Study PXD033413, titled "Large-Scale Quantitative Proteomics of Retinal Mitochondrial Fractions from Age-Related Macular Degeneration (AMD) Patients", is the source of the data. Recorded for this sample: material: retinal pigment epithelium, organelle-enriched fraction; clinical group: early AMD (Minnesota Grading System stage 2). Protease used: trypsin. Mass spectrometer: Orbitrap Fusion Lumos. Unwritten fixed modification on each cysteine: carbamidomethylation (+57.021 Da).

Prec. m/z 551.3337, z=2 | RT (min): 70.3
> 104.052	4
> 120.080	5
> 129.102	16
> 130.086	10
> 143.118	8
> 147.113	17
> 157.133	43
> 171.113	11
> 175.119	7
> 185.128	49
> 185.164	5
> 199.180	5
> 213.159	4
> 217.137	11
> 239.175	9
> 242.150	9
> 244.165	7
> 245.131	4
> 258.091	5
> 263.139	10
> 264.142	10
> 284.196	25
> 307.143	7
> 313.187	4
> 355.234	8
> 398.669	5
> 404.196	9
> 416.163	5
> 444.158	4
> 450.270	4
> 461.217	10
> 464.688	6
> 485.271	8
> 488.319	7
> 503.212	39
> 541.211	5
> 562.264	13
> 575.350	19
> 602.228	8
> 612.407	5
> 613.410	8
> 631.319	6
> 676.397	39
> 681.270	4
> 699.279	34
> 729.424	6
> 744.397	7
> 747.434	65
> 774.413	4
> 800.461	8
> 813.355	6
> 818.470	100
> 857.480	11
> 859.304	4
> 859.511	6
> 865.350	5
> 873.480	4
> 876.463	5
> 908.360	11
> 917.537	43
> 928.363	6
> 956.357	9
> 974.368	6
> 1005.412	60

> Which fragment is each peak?
| m/z | ion |
|---|---|
| 143.118 | int. VA-28 |
| 157.133 | a2 |
| 171.113 | int. VA |
| 175.119 | y1 |
| 185.128 | b2 |
| 185.164 | int. LV-28 |
| 213.159 | int. LV |
| 242.150 | int. VAA |
| 284.196 | b3 |
| 355.234 | b4 |
| 450.270 | y9-18^2 |
| 488.319 | y4 |
| 575.350 | y5 |
| 676.397 | y6 |
| 729.424 | y7-18 |
| 747.434 | y7 |
| 800.461 | y8-18 |
| 818.470 | y8 |
| 917.537 | y9 |

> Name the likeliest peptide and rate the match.
1. ALVAATSSLLR (confidence 0.99)

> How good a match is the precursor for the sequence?
theoretical_mz=551.3350; error=-2.3 ppm.

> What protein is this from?
RPE-retinal G protein-coupled receptor (RGR, P47804), residues 69 to 79.

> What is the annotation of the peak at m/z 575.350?
m/z 575.350 corresponds to y5, i.e. the last 5 residues (SSLLR), charge 1+.

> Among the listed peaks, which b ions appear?
b2, b3 and b4.